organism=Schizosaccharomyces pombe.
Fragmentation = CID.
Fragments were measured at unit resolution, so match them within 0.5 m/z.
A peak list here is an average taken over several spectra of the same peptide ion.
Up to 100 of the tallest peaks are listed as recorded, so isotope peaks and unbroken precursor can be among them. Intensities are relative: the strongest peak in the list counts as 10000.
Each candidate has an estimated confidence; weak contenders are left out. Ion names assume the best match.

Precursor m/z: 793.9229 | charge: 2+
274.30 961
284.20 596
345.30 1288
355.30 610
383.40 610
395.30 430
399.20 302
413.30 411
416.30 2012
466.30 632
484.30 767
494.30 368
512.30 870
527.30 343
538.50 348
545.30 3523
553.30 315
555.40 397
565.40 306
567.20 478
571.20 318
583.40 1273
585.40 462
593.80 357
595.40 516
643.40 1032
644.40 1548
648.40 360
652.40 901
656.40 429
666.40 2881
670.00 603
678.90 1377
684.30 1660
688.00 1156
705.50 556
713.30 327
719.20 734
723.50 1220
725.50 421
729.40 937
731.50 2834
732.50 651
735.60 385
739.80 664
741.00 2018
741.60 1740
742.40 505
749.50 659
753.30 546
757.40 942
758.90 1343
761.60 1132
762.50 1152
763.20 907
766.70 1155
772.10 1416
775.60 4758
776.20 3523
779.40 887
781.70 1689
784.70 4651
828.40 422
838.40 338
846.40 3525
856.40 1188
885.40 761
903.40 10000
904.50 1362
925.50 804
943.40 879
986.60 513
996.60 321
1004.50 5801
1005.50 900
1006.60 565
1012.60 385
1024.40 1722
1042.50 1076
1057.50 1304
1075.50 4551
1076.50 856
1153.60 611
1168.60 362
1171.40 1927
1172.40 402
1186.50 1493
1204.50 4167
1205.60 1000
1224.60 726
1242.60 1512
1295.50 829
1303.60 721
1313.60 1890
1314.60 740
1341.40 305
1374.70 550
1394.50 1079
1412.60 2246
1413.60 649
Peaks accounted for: 274.30 (y2 +VR); 345.30 (y3 +A); 416.30 (y4 +A); 545.30 (y5 +E); 644.40 (y6 +V); 731.50 (y7 +S); 846.40 (y8 +D); 903.40 (y9 +G); 1004.50 (y10 +T); 1075.50 (y11 +A); 1204.50 (y12 +E); 1303.60 (y13 +V); 652.40 (y13++); 1374.70 (y14 +A); 688.00 (y14++); 284.20 (b3 +VLA); 383.40 (b4 +V); 512.30 (b5 +E); 583.40 (b6 +A); 684.30 (b7 +T); 856.40 (b9 +GD); 943.40 (b10 +S); 1042.50 (b11 +V); 1171.40 (b12 +E); 1242.60 (b13 +A); 1313.60 (b14 +A); 1412.60 (b15 +V); 399.20 (y4-NH3); 527.30 (y5-H2O); 885.40 (y9-H2O); 986.60 (y10-H2O); 1057.50 (y11-H2O); 1186.50 (y12-H2O); 494.30 (b5-H2O); 565.40 (b6-H2O); 666.40 (b7-H2O); 723.50 (b8-H2O); 838.40 (b9-H2O); 925.50 (b10-H2O); 1024.40 (b11-H2O); 1153.60 (b12-H2O); 1224.60 (b13-H2O); 1295.50 (b14-H2O); 355.30 (a4); 484.30 (a5); 555.40 (a6); 656.40 (a7); 784.70 (parent-H2O++); 732.50 (y7 M+1); 904.50 (y9 M+1); 1005.50 (y10 M+1); 1076.50 (y11 M+1); 1172.40 (b12 M+1); 1205.60 (y12 M+1); 1314.60 (b14 M+1); 1413.60 (b15 M+1)
Likeliest peptide: VLAVEATGDSVEAAVR [almost certain, 99%]
PTMs: none; Chemical formula: C67H115N19O25; Bond coverage: 14 of 15; Protein match: Bifunctional purine biosynthetic protein ADE1 (ade1, P20772); Position in protein: 387-402; Protein's organism: Schizosaccharomyces pombe; Residues the ladder does not order: V1-L2